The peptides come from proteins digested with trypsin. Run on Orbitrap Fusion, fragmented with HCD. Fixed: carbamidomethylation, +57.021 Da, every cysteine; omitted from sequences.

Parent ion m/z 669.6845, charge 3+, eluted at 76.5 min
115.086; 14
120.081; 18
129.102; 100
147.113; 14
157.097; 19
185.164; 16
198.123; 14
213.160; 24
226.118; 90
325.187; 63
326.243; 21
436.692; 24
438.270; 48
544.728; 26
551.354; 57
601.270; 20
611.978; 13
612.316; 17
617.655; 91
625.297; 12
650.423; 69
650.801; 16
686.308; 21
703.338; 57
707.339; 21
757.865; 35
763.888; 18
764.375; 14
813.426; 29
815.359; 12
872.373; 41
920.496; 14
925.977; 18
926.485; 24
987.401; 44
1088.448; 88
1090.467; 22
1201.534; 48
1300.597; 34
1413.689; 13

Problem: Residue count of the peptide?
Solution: Number of residues: 19.

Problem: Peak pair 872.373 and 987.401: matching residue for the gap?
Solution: The step is 115.028; aspartate (D) has residue mass 115.027 and matches it.

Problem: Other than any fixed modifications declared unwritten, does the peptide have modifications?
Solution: No.

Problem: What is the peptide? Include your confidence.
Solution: GVPQVLIVITDGESHDAEK (confidence 0.99)

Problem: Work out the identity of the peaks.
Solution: 129.102 is a(2); 147.113 is y(1); 157.097 is b(2); 185.164 is int. VL-CO; 198.123 is int. PQ-CO; 213.160 is int. VL; 226.118 is int. PQ; 325.187 is int. VPQ; 326.243 is int. VLI; 436.692 is y(8)++; 438.270 is int. PQVL; 544.728 is y(10)++; 551.354 is int. PQVLI; 601.270 is y(11)++; 617.655 is y(17)+++; 650.423 is int. PQVLIV; 650.801 is y(12)++; 686.308 is y(6); 707.339 is y(13)++; 763.888 is y(14)++; 813.426 is y(15)++; 815.359 is y(7); 872.373 is y(8); 925.977 is y(17)++; 926.485 is y(17)++ isotope; 987.401 is y(9); 1088.448 is y(10); 1201.534 is y(11); 1300.597 is y(12); 1413.689 is y(13)